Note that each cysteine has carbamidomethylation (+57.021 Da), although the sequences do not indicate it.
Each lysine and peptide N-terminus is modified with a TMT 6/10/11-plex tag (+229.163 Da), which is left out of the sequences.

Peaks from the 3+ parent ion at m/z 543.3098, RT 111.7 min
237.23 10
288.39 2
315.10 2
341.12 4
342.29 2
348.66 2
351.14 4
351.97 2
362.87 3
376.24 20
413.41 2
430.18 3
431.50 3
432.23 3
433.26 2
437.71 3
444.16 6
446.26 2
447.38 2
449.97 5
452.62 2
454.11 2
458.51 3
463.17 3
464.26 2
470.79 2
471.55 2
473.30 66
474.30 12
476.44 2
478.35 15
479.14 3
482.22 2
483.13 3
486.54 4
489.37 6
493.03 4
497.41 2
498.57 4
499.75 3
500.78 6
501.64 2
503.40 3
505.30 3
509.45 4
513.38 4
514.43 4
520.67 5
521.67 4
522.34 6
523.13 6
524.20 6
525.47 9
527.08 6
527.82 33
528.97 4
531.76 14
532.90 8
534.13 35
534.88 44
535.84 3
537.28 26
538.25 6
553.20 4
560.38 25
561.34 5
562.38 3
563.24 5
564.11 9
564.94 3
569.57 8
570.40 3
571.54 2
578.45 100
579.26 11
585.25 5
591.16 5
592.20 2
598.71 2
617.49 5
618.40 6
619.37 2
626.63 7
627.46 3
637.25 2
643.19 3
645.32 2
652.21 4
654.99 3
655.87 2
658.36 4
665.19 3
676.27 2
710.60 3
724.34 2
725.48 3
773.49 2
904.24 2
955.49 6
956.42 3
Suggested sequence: MAPPVDDLSPK (0.99)
Modified residues: only the fixed ones
Molecular formula: C67[13C]8H124N14[15N]2O21S
Theoretical neutral mass: 1626.9057 Da
Error: +1.2 ppm
Matched intensity: 47%
Backbone bonds with an ion: 6 of 10
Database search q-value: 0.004
Protein match: PHD finger protein 3 (PHF3, Q92576)
Protein positions: 1125-1135
Taxon: Homo sapiens
Measured neutral mass: 1626.908 Da
Stretches of unproven order: M1-A2, P3-V5
Fragment matches:
237.23  y2++
376.24  y1+
432.23  b2+
473.30  y2+
474.30  y2+ isotope
478.35  b7++
534.88  b8++
537.28  precursor-H2O+++
560.38  y3+
561.34  y3+ isotope
578.45  b9++
725.48  b5+
955.49  b7+
956.42  b7+ isotope

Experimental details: The sample derives from Homo sapiens. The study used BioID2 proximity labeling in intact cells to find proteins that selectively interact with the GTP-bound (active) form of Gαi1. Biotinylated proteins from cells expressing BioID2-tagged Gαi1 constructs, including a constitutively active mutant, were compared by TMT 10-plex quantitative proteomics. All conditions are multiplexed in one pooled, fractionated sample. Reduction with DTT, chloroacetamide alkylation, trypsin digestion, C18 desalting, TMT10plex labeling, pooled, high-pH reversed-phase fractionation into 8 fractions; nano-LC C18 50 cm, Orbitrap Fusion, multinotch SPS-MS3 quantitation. Proteins were cut into peptides with trypsin. Peptides were fragmented with CID and the spectra were recorded on Orbitrap Fusion. Low-resolution MS/MS; allow 0.5 m/z on fragment masses.